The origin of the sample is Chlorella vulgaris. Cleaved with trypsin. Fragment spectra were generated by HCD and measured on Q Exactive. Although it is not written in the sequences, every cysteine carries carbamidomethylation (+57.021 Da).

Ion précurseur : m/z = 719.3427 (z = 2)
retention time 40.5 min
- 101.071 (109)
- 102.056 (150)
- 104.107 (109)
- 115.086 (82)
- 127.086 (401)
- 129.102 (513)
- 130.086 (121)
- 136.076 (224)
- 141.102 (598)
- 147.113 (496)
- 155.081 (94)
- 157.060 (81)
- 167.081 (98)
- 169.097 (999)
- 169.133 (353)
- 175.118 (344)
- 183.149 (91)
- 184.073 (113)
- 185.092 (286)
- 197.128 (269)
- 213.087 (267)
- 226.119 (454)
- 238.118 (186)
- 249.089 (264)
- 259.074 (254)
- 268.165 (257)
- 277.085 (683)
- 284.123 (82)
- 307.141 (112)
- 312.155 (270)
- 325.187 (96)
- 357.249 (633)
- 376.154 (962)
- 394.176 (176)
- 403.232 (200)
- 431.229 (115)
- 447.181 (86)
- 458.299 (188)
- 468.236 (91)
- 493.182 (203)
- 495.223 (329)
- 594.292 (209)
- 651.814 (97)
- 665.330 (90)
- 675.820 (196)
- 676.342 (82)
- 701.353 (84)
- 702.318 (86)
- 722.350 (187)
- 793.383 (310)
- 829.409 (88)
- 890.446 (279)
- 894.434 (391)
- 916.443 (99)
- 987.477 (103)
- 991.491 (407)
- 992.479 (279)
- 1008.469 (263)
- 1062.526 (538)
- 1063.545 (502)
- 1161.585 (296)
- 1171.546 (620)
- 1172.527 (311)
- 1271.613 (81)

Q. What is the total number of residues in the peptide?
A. Residues: 13.

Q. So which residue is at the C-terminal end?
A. Residue: lysine (K).

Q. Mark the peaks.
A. y1 +K (147.113); y3 +PI (357.249); y4 +T (458.299); y8 (890.446); y9 +T (991.491); y10 +A (1062.526); y11 +V (1161.585); b2 +M(ox)E (277.085); b3 +V (376.154); y1-18 (129.102); y1-17 (130.086); b2-64 (213.087); b2-18 (259.074); b3-64 (312.155); a2 (249.089); Imm-E (102.056)

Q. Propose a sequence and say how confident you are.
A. M(ox)EVATDETSTPIK
Estimated probability: 0.99
Likely also present: APVYNTAGAVTSCK, charge 2, m/z 719.85; its peaks: b2 (169.097); b3 (268.165); y2 (307.141); y3 (394.176); b4 (431.229); y4 (495.223); y5 (594.292); y6 (665.330); y7 (722.350); y8 (793.383); y9 (894.434); y11 (1171.546)